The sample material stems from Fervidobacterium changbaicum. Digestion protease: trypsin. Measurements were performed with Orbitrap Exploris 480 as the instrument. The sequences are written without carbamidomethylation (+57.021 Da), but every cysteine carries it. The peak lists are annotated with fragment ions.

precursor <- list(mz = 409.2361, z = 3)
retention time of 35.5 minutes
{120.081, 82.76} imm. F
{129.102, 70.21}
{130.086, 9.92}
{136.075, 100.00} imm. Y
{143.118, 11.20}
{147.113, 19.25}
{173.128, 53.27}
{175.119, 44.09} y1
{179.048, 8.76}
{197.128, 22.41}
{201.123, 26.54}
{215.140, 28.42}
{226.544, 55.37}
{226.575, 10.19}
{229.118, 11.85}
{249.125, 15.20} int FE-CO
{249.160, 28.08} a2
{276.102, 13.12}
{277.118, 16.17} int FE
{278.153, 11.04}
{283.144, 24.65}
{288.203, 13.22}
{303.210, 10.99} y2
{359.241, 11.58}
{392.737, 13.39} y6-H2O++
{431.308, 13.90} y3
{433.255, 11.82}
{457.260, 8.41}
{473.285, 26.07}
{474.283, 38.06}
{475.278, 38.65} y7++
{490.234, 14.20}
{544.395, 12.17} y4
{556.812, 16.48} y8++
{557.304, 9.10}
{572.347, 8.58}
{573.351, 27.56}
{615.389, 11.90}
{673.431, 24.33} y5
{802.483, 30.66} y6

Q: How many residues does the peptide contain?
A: Residues: 9.

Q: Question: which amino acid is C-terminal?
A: Arginine, i.e. R.

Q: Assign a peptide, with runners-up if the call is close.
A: LYFEELKKR
Conf.: very high

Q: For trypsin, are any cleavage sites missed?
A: 2, C-terminal to K7 and K8.

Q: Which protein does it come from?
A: ATP-binding protein (CBS1_08685, A0ABX5QTC7), residues 27 to 35.

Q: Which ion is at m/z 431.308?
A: The ion y3 gives the peak at m/z 431.308; it corresponds to the last 3 residues (KKR), charge 1+.

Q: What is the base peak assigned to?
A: Ion: imm. Y. m/z: 136.075. Corresponds to the immonium ion of tyrosine.